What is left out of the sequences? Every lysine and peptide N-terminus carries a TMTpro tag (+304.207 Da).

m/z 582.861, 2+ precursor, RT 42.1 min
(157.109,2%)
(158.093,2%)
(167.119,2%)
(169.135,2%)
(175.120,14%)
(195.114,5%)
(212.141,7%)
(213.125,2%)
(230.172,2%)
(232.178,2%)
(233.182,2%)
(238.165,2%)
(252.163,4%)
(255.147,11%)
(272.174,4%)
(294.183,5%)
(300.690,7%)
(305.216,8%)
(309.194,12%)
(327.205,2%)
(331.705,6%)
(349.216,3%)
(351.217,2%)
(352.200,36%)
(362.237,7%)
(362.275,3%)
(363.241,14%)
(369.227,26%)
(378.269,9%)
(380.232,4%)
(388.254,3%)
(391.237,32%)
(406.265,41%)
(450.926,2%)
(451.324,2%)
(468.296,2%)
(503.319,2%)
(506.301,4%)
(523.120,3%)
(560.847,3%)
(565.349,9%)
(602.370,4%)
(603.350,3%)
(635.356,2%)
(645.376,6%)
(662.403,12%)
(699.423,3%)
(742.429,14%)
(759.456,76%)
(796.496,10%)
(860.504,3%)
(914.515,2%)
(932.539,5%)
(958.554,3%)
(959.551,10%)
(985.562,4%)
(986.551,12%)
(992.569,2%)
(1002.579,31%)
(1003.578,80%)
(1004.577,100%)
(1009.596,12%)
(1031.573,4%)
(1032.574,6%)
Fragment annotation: y1 = 175.12, y2 = 272.17, y3 = 369.23, y4 = 468.30, y5 = 565.35, y6 = 662.40, y6²⁺ = 331.71, y7 = 759.46, y7²⁺ = 380.23, b1 = 406.27, b2 = 503.32, b5 = 796.50, y1-H2O = 157.11, y1-NH3 = 158.09, y2-NH3 = 255.15, y3-H2O = 351.22, y3-NH3 = 352.20, y6-NH3 = 645.38, y7-NH3 = 742.43, a1 = 378.27, PPV internal = 294.18, PPPV internal = 391.24, intact tag = 305.22
Peptide: TPPPVPPR
Match confidence: 0.99
Mods: only the fixed ones
Calculated monoisotopic mass: 1163.6987 Da
Bond coverage: 7 of 7
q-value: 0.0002
Residues the ladder does not order: none

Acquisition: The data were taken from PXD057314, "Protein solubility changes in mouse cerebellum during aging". The sample comes from Mus musculus. The sample: run type: fraction series; material: cerebellum; fraction: 54. Proteins were digested with trypsin. The instrument in this experiment was Orbitrap Exploris 480; ions were fragmented by HCD.